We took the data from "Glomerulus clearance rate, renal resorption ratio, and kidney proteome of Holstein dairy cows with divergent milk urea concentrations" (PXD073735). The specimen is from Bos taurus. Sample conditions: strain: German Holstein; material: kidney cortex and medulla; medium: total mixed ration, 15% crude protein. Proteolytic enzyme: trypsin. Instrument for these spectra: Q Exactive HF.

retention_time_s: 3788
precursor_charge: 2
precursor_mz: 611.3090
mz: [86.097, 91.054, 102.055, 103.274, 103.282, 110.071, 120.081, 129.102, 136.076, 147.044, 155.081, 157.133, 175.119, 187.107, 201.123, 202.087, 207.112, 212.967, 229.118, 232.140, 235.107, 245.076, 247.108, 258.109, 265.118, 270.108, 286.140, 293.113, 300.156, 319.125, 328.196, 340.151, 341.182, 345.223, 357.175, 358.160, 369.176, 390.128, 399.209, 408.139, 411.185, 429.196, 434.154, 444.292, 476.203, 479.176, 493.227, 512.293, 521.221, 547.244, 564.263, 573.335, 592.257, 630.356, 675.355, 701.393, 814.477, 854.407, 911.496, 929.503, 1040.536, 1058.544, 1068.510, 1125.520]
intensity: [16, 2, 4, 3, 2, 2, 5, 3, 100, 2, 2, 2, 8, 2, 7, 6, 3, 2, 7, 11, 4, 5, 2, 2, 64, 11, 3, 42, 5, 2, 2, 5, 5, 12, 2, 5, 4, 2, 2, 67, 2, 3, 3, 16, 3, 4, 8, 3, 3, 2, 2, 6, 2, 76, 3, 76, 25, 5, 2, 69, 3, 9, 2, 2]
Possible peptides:
* YEDLAGEVLGR 99%
Precursor mass error: -0.2 ppm
Matched intensity: 88%
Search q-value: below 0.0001
Observed mass: 1220.603 Da
Assigned peaks: 86.097 = imm(L/I), 102.055 = imm(E), 136.076 = imm(Y), 175.119 = y1, 201.123 = internal DL-CO, 229.118 = internal DL, 232.140 = y2, 245.076 = internal ED, 258.109 = internal AGE, 265.118 = a2, 286.140 = internal GEV, 293.113 = b2, 300.156 = internal DLA, 328.196 = y3-NH3, 340.151 = internal EDL-H2O, 345.223 = y3, 357.175 = internal DLAG, 358.160 = internal EDL, 390.128 = b3-H2O, 408.139 = b3, 429.196 = internal EDLA, 444.292 = y4, 493.227 = a4, 521.221 = b4, 564.263 = a5, 573.335 = y5, 592.257 = b5, 630.356 = y6, 701.393 = y7, 814.477 = y8, 911.496 = y9-H2O, 929.503 = y9, 1040.536 = y10-H2O, 1058.544 = y10